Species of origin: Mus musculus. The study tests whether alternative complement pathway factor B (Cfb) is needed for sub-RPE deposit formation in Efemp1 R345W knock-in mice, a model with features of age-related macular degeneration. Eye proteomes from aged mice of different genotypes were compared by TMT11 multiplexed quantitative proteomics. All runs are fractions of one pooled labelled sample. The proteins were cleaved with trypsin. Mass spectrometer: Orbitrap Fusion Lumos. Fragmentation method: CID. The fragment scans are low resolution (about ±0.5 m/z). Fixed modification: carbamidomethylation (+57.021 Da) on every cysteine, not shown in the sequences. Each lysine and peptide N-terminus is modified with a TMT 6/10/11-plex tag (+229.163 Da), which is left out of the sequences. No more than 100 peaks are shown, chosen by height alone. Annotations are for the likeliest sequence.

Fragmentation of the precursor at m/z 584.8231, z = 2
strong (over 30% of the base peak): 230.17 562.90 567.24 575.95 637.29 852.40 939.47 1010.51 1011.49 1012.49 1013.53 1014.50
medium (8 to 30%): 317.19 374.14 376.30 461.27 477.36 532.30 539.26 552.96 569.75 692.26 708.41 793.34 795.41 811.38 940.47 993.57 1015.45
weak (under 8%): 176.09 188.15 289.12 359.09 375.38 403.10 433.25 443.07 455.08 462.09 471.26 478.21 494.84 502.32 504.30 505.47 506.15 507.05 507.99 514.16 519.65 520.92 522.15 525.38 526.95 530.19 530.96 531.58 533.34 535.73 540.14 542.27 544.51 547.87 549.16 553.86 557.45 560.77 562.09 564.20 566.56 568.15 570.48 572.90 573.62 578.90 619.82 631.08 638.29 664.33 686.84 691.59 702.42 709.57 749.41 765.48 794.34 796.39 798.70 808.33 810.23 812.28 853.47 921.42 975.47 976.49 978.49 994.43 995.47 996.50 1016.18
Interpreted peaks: {"289.12": "a1", "317.19": "b1", "374.14": "b2", "376.30": "y1", "433.25": "a3", "461.27": "b3", "462.09": "b3 M+1", "477.36": "y2", "478.21": "y2 M+1", "504.30": "a4", "532.30": "b4", "533.34": "b4 M+1", "575.95": "precursor-H2O^2", "637.29": "y3", "638.29": "y3 M+1", "664.33": "a5", "692.26": "b5", "708.41": "y4", "709.57": "y4 M+1", "793.34": "b6", "794.34": "b6 M+1", "795.41": "y5", "796.39": "y5 M+1", "852.40": "y6", "853.47": "y6 M+1"}
Top hit: SGSACTK (very strong)
Modified residues: only the fixed ones
Calculated mass: 1167.6324 Da
Mass error: -0.6 ppm
Matched intensity: 31%
Bonds covered: 6 of 6
From protein: G-protein-signaling modulator 2 (Gpsm2, Q8VDU0)
Organism: Mus musculus
Measured neutral mass: 1167.632 Da
Order not shown by the fragments: none